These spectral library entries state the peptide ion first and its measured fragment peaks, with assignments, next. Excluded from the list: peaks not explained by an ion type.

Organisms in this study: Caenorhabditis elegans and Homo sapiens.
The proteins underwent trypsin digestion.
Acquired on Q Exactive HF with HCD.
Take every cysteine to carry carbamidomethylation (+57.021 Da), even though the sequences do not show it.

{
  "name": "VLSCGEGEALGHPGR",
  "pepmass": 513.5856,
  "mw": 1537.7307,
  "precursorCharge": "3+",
  "mass": [110.072,175.119,185.165,213.160,244.094,258.109,329.193,447.233,466.248,523.277,636.358,663.797,707.397,893.466,1079.519],
  "i": [41,55,100,36,11,11,63,10,10,36,23,10,23,26,17],
  "ion": ["immonium H","y1","a2","b2","int. GEG","int. GEA","y3","y9²⁺","y4","y5","y6","y13²⁺","y7","y9","y11"]
}
Reliability: firm

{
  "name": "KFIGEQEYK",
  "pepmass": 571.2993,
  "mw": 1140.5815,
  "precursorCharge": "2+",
  "mass": [84.045,84.081,86.097,101.071,101.108,102.055,120.081,129.102,130.087,136.076,147.113,310.177,753.347,866.425,1013.501],
  "i": [21,81,60,17,8,19,14,100,28,27,54,13,14,16,12],
  "ion": ["immonium E-H2O","immonium K-NH3","immonium L/I","immonium Q","a1","immonium E","immonium F","y1-H2O","y1-NH3","immonium Y","y1","y2","y6","y7","y8"]
}
Reliability: firm

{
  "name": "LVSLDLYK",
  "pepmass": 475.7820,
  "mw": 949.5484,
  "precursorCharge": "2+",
  "mass": [72.081,84.081,86.097,88.040,129.102,130.087,136.076,147.113,173.129,183.113,185.165,187.108,201.124,213.160,229.118,249.161,277.156,292.167,310.176,316.150,423.261,429.235,538.286,651.370,738.404,837.477],
  "i": [27,10,100,3,14,8,20,16,6,2,54,2,10,10,4,2,2,2,14,23,5,6,5,2,17,3],
  "ion": ["immonium V","immonium K-NH3","immonium L/I","immonium D","y1-H2O","y1-NH3","immonium Y","y1","int. SL-CO","int. SL-H2O","a2","int. VS","int. SL","b2","int. LD","int. LY-CO","int. LY","y2-H2O","y2","int. SLD","y3","int. SLDL","y4","y5","y6","y7"]
}
Reliability: firm

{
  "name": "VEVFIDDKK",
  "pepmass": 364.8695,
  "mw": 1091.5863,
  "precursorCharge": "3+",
  "mass": [84.045,84.081,86.097,88.040,102.056,120.081,129.103,129.594,130.087,147.113,195.621,201.124,211.108,219.150,229.118,233.165,244.131,247.144,257.196,261.157,275.207,328.187,359.156,390.235,487.248,505.261,618.346,765.417],
  "i": [4,16,100,2,7,30,32,2,10,21,3,30,3,11,17,8,5,4,2,3,12,3,2,5,2,9,7,5],
  "ion": ["immonium E-H2O","immonium K-NH3","immonium L/I","immonium D","immonium E","immonium F","y1-H2O","y2-NH3²⁺","y1-NH3","y1","y3²⁺","a2","b2-H2O","int. VF-CO","b2","int. FI-CO","y4-H2O²⁺","int. VF","y2-H2O","int. FI","y2","b3","int. DDK","y3","y4-H2O","y4","y5","y6"]
}
Reliability: firm

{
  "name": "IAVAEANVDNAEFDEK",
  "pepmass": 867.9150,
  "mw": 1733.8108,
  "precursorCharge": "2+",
  "mass": [120.081,129.103,130.087,143.118,147.113,157.134,171.113,173.092,185.129,201.087,242.150,258.145,272.125,276.156,284.198,300.156,371.195,391.183,538.249,667.292,738.330,852.371,967.400,1066.478,1180.515,1251.544,1380.590,1451.609],
  "i": [23,45,21,14,42,29,35,36,100,71,14,16,23,21,49,12,15,17,30,22,10,26,45,17,34,32,17,33],
  "ion": ["immonium F","y1-H2O","y1-NH3","int. AV-CO","y1","a2","int. AV","int. AE-CO","b2","int. AE","int. AVA","y2-H2O","int. AEA","y2","b3","int. VAE","int. AVAE","y3","y4","y5","y6","y7","y8","y9","y10","y11","y12","y13"]
}
Reliability: firm

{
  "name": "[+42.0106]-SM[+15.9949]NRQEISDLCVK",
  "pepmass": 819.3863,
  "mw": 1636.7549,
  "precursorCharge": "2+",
  "mass": [129.103,130.087,133.043,147.113,246.181,402.671,406.213,459.214,519.301,551.236,721.356,787.387,804.327,810.369,917.410,1055.475,1119.473,1168.552,1232.547,1392.572],
  "i": [31,25,21,40,23,11,21,5,18,6,5,100,17,6,6,32,36,11,11,8],
  "ion": ["y1-H2O","y1-NH3","immonium C(cam)","y1","y2","b6²⁺","y3","b7²⁺","y4","b9-H2O²⁺","y6","p-CH4SO²⁺","b6","p-H2O²⁺","b7","b9-CH4SO","b9","b10-CH4SO","b10","b11"]
}
Reliability: firm